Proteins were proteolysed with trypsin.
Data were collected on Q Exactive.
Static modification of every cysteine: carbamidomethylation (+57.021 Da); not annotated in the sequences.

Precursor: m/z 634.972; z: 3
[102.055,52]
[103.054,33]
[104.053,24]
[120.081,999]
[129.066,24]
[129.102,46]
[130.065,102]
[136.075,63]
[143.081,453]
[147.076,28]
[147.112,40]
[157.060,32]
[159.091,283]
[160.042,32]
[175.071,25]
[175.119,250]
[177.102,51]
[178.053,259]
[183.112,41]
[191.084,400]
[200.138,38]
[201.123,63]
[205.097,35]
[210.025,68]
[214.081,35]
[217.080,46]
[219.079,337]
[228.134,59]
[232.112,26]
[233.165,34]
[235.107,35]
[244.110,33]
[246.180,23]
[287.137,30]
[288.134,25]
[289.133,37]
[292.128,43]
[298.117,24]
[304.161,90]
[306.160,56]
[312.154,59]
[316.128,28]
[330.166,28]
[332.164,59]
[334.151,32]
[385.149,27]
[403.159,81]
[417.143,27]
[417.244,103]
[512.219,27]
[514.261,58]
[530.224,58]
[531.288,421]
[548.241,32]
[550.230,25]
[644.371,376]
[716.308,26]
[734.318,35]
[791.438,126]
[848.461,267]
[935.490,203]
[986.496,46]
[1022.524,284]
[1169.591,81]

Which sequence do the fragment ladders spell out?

The 3+ precursor at m/z 634.972 corresponds to a neutral mass of 1901.894 Da.

y series read C-terminus first; origin at water plus a proton (19.018):
y1 175.119: +156.101 = R
y2 304.161: +129.042 = E
y3 417.244: +113.083 = L/I
y4 531.288: +114.044 = N
y5 644.371: +113.083 = L/I
y6 791.438: +147.067 = F
y7 848.461: +57.023 = G
y8 935.490: +87.029 = S
y9 1022.524: +87.034 = S
y10 1169.591: +147.067 = F
Intact peptide (MH+) less the final y ion: 733.31 = an unresolved gap

With a proton (1.007) as the starting point, the b ladder from the N-terminus reads:
b2 219.079: +218.072 = maybe A + M(+15.99), or M + S; order not shown
b3 332.164: +113.085 = L/I
b5 548.241: +216.077 = maybe D + T, or E + S; order not shown
b6 734.318: +186.077 = W

The steps fix [gap 218.072]L[gap 216.077]WFSSGFLNLER, where a mass stands for residues that they leave open. Any L could be I.

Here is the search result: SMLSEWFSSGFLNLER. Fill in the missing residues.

SM weighs 218.073, for the gap of 218.072.
SE weighs 216.075, for the gap of 216.077.
Its calculated mass is 1901.898 Da, and the precursor gives 1901.894.

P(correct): 0.99
Ions assigned:
immonium E 102.055
immonium M 104.053
immonium F 120.081
internal SS-CO 147.076
internal SS-H2O 157.060
immonium W 159.091
internal SS 175.071
y1 175.119
internal GF-CO 177.102
internal LS-H2O 183.112
a2 191.084
internal LN-CO 200.138
internal LS 201.123
internal GF 205.097
internal SE 217.080
b2 219.079
internal LN 228.134
internal FS 235.107
y2-NH3 287.137
internal EW-CO 288.134
internal SGF 292.128
internal EW-H2O 298.117
y2 304.161
internal LSE-H2O 312.154
internal EW 316.128
internal LSE 330.166
b3 332.164
internal SEW-H2O 385.149
internal SEW 403.159
y3 417.244
y4-NH3 514.261
b5-H2O 530.224
y4 531.288
b5 548.241
internal SEWF 550.230
y5 644.371
b6-H2O 716.308
b6 734.318
y6 791.438
y7 848.461
y8 935.490
y9 1022.524
y10 1169.591